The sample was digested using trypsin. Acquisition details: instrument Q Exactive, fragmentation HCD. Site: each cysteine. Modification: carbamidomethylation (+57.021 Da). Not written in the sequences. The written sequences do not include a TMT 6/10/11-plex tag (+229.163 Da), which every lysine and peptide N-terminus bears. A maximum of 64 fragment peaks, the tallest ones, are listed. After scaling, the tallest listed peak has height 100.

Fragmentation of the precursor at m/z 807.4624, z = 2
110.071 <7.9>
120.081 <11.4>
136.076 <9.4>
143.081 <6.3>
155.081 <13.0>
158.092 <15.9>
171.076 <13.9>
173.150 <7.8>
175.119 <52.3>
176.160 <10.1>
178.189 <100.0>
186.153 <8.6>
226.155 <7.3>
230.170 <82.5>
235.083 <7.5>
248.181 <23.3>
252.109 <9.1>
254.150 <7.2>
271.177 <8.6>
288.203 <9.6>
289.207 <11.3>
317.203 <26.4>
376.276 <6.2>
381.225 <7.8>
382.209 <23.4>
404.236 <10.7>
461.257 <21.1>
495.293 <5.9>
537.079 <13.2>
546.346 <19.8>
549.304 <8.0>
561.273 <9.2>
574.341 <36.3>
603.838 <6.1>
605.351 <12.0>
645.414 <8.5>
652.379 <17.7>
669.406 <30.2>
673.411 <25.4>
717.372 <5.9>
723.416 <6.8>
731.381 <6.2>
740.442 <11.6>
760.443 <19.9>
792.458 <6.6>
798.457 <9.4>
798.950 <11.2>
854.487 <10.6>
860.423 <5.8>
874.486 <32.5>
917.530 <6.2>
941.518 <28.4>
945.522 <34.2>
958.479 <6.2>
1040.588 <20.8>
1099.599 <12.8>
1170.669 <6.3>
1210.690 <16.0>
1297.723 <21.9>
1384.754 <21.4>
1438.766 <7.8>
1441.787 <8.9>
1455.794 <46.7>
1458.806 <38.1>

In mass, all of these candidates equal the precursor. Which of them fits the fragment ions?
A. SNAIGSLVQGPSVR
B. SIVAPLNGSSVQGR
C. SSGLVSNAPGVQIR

C, SSGLVSNAPGVQIR.

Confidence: confident, 99%
Explained peaks:
internal PG 155.081
y1-NH3+ 158.092
y1+ 175.119
cleaved tag 230.170
internal PGV 254.150
y2-NH3+ 271.177
y2+ 288.203
a1+ 289.207
b1+ 317.203
internal PGVQ 382.209
b2+ 404.236
b3+ 461.257
internal PGVQI 495.293
a4+ 546.346
b4+ 574.341
a5+ 645.414
y6-NH3+ 652.379
y6+ 669.406
b5+ 673.411
y7-NH3+ 723.416
y7+ 740.442
b6+ 760.443
p-H2O++ 798.457
p-NH3++ 798.950
y8+ 854.487
b7+ 874.486
a8+ 917.530
y9+ 941.518
b8+ 945.522
y10+ 1040.588
b10+ 1099.599
y12+ 1210.690
y13+ 1297.723